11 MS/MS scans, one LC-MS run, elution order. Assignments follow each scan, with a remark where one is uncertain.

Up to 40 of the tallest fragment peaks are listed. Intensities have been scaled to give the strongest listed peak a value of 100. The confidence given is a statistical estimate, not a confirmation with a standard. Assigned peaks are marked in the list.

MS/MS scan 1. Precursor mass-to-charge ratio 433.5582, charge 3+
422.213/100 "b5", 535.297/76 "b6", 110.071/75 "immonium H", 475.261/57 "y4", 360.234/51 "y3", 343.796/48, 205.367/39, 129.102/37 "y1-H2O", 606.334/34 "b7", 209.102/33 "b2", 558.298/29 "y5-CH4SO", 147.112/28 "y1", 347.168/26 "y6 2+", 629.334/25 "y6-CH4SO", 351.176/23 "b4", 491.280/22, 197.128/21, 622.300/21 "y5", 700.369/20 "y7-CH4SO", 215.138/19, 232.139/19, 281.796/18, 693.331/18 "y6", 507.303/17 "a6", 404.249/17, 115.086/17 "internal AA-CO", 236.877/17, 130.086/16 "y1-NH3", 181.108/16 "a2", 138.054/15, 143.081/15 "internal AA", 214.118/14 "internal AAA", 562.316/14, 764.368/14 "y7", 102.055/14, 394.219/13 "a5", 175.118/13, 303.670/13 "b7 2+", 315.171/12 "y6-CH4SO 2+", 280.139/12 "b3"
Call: HAAAALAAM(ox)N(deam)GRK - high, 99%

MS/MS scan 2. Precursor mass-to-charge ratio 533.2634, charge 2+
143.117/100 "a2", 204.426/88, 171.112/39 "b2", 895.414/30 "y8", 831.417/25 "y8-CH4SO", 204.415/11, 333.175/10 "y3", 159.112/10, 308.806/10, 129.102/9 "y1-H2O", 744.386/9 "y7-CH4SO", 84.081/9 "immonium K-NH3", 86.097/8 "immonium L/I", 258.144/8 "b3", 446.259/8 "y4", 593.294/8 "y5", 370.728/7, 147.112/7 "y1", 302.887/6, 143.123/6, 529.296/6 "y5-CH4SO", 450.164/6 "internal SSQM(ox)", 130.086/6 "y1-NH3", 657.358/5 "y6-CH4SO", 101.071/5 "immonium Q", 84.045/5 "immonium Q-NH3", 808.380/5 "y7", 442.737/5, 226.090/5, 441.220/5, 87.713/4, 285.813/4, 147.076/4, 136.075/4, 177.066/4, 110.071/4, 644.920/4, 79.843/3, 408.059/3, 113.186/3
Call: AVSSQM(ox)IGQ(deam)K - high, 98%

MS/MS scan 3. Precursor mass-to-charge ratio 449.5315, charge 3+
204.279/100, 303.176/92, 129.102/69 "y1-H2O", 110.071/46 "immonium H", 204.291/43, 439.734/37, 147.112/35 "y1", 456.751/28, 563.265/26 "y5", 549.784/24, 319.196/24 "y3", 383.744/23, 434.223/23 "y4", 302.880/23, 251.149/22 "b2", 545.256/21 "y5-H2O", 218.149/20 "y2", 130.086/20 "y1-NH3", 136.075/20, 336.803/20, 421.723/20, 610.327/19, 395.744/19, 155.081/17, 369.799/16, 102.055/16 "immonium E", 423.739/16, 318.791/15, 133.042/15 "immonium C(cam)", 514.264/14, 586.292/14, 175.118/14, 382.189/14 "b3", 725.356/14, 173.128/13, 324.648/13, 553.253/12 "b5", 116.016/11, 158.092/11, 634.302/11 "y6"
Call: IHMGNC(cam)AEN(deam)TAK - high, 99%

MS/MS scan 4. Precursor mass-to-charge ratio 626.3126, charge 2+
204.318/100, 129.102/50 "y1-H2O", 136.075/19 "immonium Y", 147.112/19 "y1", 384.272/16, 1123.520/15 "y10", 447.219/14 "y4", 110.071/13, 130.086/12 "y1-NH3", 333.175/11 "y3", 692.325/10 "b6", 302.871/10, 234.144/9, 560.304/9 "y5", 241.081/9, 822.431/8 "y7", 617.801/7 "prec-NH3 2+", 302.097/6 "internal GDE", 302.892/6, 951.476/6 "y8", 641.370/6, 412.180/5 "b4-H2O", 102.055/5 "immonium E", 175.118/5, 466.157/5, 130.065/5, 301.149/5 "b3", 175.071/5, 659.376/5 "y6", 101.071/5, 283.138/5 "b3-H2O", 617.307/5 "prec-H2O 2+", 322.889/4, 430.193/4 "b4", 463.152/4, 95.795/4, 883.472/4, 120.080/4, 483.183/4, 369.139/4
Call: KGDEYVINGQ(deam)K - fairly high, 90%; else KGDEYVIN(deam)GQK - very low, 5%

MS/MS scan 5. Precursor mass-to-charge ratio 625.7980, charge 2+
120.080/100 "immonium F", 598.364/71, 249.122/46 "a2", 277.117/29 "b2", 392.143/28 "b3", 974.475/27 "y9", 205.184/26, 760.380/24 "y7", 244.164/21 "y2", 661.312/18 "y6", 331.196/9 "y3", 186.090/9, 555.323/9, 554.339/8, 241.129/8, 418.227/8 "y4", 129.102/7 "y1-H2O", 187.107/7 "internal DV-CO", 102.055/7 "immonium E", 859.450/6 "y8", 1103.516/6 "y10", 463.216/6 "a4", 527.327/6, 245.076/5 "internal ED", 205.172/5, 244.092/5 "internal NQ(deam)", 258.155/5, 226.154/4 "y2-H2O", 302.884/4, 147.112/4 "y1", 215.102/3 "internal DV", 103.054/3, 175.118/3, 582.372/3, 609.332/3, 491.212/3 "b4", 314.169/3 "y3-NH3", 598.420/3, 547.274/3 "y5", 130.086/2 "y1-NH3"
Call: FEDVVNQ(deam)SSPK - fairly high, 90%; else FEDVVN(deam)QSSPK - very low, 10%

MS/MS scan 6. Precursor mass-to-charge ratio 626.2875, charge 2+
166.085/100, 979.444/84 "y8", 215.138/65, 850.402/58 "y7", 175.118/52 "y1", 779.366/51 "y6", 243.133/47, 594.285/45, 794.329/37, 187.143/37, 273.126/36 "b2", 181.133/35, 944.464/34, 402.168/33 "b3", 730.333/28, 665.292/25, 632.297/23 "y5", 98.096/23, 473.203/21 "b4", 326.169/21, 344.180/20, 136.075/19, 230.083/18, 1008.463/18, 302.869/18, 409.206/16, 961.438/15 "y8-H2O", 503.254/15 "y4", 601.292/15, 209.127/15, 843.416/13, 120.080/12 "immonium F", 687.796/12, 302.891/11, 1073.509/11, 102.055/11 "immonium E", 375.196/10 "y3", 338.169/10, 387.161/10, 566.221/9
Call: (ac)-VMEAFEQAER - medium, 80%; else something else - very low, 20%

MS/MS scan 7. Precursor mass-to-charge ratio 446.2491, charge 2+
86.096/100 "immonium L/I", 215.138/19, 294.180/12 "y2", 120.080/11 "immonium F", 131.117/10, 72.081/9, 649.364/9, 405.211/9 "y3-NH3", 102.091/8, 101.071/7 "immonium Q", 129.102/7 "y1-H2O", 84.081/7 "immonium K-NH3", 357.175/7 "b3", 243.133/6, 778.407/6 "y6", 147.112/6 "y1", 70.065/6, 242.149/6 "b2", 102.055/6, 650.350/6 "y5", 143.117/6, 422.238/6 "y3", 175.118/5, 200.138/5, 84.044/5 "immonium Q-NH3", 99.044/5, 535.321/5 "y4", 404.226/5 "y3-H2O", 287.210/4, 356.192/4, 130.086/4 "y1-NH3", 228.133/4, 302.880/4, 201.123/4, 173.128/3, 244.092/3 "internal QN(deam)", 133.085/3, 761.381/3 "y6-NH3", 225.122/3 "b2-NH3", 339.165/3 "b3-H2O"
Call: LQN(deam)IQFK - medium, 75%; else LQ(deam)NIQFK - very low, 25%

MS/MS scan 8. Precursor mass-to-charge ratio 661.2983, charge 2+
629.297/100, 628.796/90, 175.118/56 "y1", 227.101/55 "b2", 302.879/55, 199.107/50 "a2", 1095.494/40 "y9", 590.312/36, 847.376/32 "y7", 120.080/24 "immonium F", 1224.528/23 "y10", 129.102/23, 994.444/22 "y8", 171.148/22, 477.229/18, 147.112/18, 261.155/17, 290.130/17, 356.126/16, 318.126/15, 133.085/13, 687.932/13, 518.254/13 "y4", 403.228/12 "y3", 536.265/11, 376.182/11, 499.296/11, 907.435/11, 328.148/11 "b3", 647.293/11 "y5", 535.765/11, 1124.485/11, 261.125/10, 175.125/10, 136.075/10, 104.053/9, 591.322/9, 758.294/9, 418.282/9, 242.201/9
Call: PETFAEEDIDR - high, 99%

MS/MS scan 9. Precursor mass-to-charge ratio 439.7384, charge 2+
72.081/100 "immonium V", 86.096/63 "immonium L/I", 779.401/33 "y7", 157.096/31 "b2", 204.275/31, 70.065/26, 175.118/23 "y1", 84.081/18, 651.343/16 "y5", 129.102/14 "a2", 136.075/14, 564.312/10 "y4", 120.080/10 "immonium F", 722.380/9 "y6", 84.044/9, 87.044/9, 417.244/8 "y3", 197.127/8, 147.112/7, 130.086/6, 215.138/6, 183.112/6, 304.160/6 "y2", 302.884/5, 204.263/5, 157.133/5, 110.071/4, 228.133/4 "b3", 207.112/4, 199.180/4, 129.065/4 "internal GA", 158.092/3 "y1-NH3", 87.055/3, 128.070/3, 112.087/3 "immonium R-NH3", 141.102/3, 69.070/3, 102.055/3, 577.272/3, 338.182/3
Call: VGASFLQ(deam)R - high, 99%

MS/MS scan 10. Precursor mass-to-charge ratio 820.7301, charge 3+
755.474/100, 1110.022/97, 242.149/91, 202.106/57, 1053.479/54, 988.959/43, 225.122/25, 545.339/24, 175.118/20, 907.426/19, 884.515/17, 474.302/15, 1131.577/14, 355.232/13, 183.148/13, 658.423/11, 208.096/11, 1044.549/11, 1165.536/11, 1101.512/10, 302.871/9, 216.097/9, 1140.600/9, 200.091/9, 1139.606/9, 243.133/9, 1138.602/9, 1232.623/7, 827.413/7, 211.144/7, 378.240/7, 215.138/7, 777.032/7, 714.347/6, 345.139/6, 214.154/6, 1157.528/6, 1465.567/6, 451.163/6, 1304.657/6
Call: no confident match

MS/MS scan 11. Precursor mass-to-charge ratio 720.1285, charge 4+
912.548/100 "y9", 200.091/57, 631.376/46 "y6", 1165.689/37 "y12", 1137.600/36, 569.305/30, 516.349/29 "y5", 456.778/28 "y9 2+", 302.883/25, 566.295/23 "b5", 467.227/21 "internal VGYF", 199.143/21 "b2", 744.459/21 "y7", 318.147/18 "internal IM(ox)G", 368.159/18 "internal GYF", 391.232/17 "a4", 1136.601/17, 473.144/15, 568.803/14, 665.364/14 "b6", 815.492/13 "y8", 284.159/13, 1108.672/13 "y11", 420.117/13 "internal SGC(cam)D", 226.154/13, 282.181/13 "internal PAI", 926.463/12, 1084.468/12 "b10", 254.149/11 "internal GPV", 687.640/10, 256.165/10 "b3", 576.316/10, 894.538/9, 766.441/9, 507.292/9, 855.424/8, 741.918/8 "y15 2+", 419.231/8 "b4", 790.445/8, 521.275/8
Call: VVGYFVSGC(cam)DPTIM(ox)GIGPVPAIN(deam)GALKK - fairly high, 95%

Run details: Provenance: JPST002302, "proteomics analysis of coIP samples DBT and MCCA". Taxonomy: Mus musculus. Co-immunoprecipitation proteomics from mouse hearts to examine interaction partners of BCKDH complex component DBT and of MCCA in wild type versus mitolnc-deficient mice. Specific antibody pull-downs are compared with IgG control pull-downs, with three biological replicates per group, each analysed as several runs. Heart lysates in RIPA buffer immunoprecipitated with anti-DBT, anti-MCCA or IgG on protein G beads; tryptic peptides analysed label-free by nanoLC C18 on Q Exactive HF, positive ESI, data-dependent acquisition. Experimental condition: genotype: wild type; treatment: anti-DBT antibody pull-down. Proteins were cut into peptides with trypsin. The experiment used HCD for fragmentation.